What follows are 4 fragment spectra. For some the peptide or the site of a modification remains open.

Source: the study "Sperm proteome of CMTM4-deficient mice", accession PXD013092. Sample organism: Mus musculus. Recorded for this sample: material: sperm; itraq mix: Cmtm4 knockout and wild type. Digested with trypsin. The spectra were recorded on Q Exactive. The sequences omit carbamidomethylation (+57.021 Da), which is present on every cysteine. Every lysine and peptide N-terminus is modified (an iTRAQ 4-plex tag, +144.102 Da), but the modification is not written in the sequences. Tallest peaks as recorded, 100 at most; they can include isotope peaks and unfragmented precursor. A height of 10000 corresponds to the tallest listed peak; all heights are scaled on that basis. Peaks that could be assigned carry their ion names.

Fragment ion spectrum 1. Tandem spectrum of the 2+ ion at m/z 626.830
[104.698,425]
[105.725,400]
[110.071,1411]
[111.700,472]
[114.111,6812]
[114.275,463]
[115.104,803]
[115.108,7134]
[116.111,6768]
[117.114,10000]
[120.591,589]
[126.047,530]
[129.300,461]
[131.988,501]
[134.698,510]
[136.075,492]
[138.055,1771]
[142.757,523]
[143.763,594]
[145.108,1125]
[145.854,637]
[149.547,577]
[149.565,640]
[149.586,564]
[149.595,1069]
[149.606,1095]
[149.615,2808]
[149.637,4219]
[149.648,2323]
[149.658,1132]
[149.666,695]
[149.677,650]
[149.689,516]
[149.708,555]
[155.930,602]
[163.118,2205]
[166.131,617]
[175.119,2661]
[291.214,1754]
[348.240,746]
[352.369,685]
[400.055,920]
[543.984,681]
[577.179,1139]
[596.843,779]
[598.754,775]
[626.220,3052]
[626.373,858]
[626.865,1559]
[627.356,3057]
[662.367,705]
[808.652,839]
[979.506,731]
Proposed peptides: not identified

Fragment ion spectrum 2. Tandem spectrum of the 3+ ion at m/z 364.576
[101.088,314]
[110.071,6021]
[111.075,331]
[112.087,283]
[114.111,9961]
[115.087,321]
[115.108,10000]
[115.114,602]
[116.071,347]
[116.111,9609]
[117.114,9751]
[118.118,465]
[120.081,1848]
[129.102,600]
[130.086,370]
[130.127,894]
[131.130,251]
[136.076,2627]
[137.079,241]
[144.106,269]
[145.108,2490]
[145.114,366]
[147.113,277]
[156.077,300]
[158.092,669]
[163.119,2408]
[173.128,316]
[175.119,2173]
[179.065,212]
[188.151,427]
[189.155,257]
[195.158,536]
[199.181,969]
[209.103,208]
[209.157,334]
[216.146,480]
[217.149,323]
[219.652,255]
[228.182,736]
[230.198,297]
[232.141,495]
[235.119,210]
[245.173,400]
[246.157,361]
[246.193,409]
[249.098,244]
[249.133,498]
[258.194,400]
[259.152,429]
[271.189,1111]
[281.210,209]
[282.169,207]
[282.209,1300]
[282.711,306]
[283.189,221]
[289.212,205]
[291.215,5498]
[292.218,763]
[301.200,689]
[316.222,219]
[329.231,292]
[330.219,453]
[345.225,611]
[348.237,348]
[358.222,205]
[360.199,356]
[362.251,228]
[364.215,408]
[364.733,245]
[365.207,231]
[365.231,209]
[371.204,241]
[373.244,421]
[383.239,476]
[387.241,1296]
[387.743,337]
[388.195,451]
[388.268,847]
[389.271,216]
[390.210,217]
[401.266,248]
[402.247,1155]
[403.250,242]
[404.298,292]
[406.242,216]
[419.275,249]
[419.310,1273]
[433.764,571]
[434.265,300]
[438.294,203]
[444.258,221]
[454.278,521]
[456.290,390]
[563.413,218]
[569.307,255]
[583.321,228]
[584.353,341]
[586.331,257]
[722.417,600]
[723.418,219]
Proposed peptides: unidentified

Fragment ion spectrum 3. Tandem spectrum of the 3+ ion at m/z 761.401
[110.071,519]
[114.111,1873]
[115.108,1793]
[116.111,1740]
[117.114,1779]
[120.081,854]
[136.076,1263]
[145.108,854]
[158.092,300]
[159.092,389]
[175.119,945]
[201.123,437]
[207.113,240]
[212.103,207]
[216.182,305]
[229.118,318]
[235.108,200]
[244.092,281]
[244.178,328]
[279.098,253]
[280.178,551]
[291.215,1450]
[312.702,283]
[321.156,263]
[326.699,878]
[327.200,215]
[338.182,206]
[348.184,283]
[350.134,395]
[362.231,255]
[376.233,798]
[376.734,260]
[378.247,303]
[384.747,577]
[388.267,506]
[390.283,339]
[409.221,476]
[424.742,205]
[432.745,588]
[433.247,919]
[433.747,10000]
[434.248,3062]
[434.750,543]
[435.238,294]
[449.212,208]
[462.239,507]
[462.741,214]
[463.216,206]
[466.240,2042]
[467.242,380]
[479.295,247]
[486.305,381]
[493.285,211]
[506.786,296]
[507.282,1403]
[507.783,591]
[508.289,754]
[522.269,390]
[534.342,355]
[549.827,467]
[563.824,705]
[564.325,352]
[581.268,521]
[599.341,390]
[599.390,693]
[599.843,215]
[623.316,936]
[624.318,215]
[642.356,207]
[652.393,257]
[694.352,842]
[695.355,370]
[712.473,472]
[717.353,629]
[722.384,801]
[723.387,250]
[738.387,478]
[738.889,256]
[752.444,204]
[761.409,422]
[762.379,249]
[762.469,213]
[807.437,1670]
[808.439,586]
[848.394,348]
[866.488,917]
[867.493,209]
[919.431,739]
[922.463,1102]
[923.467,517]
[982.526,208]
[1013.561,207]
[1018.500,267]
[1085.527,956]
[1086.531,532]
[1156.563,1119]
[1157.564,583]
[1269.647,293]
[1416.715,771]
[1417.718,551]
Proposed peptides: not identified

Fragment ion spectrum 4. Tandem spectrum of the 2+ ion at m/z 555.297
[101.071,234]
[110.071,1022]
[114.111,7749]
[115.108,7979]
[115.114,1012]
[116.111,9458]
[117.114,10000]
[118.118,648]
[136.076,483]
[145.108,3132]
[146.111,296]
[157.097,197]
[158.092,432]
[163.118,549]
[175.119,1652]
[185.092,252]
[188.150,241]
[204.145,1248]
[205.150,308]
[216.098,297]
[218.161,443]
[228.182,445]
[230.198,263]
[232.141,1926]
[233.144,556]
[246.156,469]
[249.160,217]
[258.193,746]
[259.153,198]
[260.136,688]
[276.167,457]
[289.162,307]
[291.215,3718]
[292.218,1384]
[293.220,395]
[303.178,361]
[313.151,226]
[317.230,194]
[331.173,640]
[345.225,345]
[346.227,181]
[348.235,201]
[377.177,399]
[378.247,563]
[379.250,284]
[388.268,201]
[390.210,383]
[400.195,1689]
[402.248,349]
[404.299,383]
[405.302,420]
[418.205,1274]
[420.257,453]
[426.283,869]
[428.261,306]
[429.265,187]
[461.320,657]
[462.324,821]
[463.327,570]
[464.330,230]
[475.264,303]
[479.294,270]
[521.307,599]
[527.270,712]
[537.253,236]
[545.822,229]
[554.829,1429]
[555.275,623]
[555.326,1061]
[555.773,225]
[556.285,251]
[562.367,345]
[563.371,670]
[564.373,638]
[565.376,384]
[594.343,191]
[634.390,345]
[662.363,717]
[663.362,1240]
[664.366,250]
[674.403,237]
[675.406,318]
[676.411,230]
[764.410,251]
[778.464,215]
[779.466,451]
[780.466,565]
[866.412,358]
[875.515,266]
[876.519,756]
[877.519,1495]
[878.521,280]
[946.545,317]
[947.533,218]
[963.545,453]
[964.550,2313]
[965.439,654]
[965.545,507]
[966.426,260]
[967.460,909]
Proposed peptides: none found